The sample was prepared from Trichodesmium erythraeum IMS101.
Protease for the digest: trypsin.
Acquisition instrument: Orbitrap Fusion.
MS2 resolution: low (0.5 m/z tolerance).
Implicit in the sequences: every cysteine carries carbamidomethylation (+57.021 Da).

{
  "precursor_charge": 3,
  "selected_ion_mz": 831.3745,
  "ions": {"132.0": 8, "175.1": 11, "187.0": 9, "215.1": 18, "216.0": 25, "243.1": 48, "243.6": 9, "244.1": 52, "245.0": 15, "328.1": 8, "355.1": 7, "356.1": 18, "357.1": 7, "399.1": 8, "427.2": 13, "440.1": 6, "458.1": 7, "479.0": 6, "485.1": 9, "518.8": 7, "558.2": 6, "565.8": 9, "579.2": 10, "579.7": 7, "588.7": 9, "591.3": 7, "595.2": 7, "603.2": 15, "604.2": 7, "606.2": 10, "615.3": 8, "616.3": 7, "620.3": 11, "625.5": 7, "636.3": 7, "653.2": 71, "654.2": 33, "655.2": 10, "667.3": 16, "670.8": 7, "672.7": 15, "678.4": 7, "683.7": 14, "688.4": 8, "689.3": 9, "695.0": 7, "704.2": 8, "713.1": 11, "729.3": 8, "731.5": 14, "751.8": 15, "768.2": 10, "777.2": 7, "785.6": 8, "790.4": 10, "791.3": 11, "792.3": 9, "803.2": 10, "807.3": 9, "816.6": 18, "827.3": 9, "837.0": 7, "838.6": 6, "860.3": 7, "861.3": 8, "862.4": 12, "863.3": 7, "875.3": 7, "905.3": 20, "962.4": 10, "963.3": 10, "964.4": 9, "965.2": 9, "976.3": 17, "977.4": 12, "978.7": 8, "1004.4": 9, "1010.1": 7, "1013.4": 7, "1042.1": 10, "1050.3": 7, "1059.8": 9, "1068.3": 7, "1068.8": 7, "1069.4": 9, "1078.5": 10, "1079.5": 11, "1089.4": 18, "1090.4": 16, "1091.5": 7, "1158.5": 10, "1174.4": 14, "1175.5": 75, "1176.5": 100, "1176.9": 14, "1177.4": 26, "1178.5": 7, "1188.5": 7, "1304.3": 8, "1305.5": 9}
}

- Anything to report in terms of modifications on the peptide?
  None.

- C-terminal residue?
  Arginine (R).

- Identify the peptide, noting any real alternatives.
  {"GWLEGTEDTNNSVIAHDPEHDR": 0.98}

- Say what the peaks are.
  175.1,y1
427.2,y3
653.2,y5
768.2,y6
905.3,y7
976.3,y8
1089.4,y9
1188.5,y10
1004.4,y18^2+
1068.3,y19^2+
244.1,b2
357.1,b3
1304.3,b12
636.3,y5-17
216.0,a2
654.2,y5 iso1
977.4,y8 iso1
1090.4,y9 iso1

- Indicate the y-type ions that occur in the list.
  y1, y3, y5, y6, y7, y8, y9, y10, y18 and y19.

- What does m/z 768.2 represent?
  The peak at m/z 768.2 comes from y6, that is, the last 6 residues (DPEHDR), charge 1+.